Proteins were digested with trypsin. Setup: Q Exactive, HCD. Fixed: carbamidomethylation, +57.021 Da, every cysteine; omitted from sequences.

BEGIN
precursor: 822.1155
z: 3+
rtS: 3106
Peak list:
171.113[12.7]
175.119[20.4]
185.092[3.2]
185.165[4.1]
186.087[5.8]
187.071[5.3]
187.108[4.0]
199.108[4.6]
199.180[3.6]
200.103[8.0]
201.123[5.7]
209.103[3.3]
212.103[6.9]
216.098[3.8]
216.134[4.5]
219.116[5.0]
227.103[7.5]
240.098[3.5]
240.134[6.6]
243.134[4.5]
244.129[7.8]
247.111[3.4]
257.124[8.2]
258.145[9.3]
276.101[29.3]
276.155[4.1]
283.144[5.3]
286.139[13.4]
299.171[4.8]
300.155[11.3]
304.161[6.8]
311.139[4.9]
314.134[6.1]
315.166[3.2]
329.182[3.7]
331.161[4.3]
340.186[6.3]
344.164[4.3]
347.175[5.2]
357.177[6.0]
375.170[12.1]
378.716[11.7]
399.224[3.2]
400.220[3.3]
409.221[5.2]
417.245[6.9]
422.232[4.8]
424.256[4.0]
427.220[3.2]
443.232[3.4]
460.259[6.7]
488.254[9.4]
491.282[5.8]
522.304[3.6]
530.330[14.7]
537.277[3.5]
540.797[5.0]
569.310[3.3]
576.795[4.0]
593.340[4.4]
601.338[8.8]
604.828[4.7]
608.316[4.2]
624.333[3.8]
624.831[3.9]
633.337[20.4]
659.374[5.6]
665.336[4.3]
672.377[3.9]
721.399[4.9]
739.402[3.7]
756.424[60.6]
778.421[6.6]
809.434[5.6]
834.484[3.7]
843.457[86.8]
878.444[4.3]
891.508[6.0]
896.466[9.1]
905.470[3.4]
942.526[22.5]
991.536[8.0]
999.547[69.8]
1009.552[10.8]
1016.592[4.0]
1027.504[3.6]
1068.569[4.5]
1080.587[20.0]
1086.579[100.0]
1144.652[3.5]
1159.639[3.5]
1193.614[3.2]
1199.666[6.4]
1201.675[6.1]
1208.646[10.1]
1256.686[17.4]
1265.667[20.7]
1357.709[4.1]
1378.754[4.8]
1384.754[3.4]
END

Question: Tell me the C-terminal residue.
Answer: It is arginine (R).

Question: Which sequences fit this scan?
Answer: GAM[+15.9949]VLLAHSLAQGLSGVSPELLER, 0.99

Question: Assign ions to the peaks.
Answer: {"y10": 1086.579, "y7": 843.457, "y9": 999.547, "y6": 756.424, "b3": 276.101, "y8": 942.526, "b13": 1265.667, "b13(2+)": 633.337, "y1": 175.119, "b11": 1080.587, "y12": 1256.686, "y4": 530.330, "GL internal": 171.113, "b4": 375.170, "y6(2+)": 378.716, "b10": 1009.552, "b12": 1208.646, "b5": 488.254, "GLS internal": 258.145, "b9": 896.466, "b6": 601.338, "AQG internal": 257.124, "b10-H2O": 991.536, "AQ internal": 200.103, "SGV internal": 244.129, "PE internal": 227.103, "y3": 417.245, "b3-CH4SO": 212.103, "y2": 304.161, "a5": 460.259, "GLS-H2O internal": 240.134, "y11": 1199.666, "PEL internal": 340.186, "b13-CH4SO": 1201.675, "SPE internal": 314.134, "QG internal": 186.087, "SL internal": 201.123, "b8": 809.434, "y5": 659.374, "a4": 347.175, "LAHS internal": 409.221, "M[+15.9949]V-CO internal": 219.116, "b11(2+)": 540.797, "b14": 1378.754, "QGL internal": 299.171, "y7(2+)": 422.232, "b12(2+)": 604.828, "PE-CO internal": 199.108, "y10-H2O": 1068.569, "EL internal": 243.134, "SGVS internal": 331.161, "b11-CH4SO": 1016.592, "VS internal": 187.108, "b5-CH4SO": 424.256, "b7": 672.377, "b13-H2O(2+)+i": 624.831, "b13-H2O(2+)": 624.333, "y6-NH3": 739.402, "b12-CH4SO": 1144.652, "y22-H2O(2+)": 1159.639, "y13": 1384.754, "M[+15.9949]V internal": 247.111, "AH internal": 209.103, "y3-NH3": 400.220, "GLSG internal": 315.166, "SP internal": 185.092, "SPEL internal": 427.220}